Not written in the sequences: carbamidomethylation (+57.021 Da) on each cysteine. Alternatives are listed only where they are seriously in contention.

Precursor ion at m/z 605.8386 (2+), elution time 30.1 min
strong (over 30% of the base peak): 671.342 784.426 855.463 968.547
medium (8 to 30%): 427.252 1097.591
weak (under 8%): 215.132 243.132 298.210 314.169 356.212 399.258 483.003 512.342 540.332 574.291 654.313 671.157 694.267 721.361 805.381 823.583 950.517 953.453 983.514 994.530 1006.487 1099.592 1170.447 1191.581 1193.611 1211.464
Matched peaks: 574.29 y5, 671.34 y6, 784.43 y7, 855.46 y8, 968.55 y9, 1097.59 y10, 243.13 b2, 356.21 b3, 427.25 b4, 540.33 b5, 654.31 y6-NH3, 399.26 a4, 512.34 a5, 298.21 internal IAL, 314.17 internal EIA
Top candidate: IEIALPNEVGR - 0.99
Modifications: none
Chemical formula: C53H91N15O17
Precursor mass error: -7.5 ppm
Explained intensity: 90%
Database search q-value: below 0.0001
Protein: AAA+ ATPase domain-containing protein (PDIGIT_LOCUS14798, A0A9W4XRI9)
Location: 303-313
Measured neutral mass: 1209.663 Da

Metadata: The sample was sourced from Periconia digitata. Digestion: trypsin. Measured on timsTOF Pro.